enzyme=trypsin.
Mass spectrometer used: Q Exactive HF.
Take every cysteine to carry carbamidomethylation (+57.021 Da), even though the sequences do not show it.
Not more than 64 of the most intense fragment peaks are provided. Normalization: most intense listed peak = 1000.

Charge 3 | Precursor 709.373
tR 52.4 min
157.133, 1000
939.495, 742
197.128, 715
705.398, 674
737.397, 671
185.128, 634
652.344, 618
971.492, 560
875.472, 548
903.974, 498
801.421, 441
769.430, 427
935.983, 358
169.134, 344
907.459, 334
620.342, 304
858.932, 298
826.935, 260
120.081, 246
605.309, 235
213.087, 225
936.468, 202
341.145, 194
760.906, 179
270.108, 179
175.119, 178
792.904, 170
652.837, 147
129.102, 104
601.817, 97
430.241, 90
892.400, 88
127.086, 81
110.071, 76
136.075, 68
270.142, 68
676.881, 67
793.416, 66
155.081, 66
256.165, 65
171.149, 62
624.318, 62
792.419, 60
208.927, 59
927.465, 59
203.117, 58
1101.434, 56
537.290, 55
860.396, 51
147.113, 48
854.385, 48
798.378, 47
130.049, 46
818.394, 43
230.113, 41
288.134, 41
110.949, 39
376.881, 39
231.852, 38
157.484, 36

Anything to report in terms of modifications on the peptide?
Yes, as follows: oxidation on M14.

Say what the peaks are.
175.119 [y1 +R] | 430.241 [y4 +PSA] | 537.290 [y9²⁺] | 601.817 [y10²⁺ +E] | 652.344 [y11²⁺ +T] | 737.397 [y13²⁺ +GI] | 801.421 [y14²⁺ +Q] | 858.932 [y15²⁺ +D] | 907.459 [y16²⁺ +P] | 935.983 [y17²⁺ +G] | 624.318 [y17³⁺] | 971.492 [y18²⁺ +A] | 185.128 [b2 +AL] | 256.165 [b3 +A] | 620.342 [y11-CH4SO²⁺] | 705.398 [y13-CH4SO²⁺] | 769.430 [y14-CH4SO²⁺] | 792.419 [y14-H2O²⁺] | 792.904 [y14-NH3²⁺] | 826.935 [y15-CH4SO²⁺] | 903.974 [y17-CH4SO²⁺] | 927.465 [y17-NH3²⁺] | 939.495 [y18-CH4SO²⁺] | 157.133 [a2] | 127.086 [internal GP-CO] | 155.081 [internal GP] | 213.087 [internal PD] | 270.108 [internal GPD] | 341.145 [internal PDQ]

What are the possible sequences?
ALAGPDQGITEILM[+15.9949]NRPSAR
Confidence: 0.99